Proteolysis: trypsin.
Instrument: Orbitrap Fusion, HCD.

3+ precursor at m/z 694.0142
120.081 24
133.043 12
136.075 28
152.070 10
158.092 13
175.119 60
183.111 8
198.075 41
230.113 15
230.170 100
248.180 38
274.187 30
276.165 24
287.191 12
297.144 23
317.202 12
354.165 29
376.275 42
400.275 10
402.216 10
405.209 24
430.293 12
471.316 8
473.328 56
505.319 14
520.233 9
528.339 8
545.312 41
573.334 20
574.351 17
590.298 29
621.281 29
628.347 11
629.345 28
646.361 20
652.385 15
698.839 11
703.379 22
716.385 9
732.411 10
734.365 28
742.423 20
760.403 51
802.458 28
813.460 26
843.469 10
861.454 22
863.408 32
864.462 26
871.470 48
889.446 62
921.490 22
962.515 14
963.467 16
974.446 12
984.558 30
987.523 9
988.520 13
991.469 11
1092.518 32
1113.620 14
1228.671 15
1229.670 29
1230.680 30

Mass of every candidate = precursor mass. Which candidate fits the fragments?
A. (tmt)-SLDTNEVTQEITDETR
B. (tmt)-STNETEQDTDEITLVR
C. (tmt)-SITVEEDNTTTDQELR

(tmt)-SLDTNEVTQEITDETR, choice A. The matched b and y ions number 15 for A, 3 for B and 5 for C.

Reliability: almost certain
Peak assignments:
| m/z | ion |
|---|---|
| 158.092 | y1-NH3 |
| 175.119 | y1 |
| 230.170 | intact tag |
| 276.165 | y2 |
| 317.202 | b1 |
| 405.209 | y3 |
| 520.233 | y4 |
| 545.312 | b3 |
| 621.281 | y5 |
| 628.347 | b4-H2O |
| 646.361 | b4 |
| 732.411 | a5 |
| 734.365 | y6 |
| 760.403 | b5 |
| 861.454 | a6 |
| 863.408 | y7 |
| 889.446 | b6 |
| 974.446 | y8-NH3 |
| 988.520 | b7 |
| 991.469 | y8 |
| 1092.518 | y9 |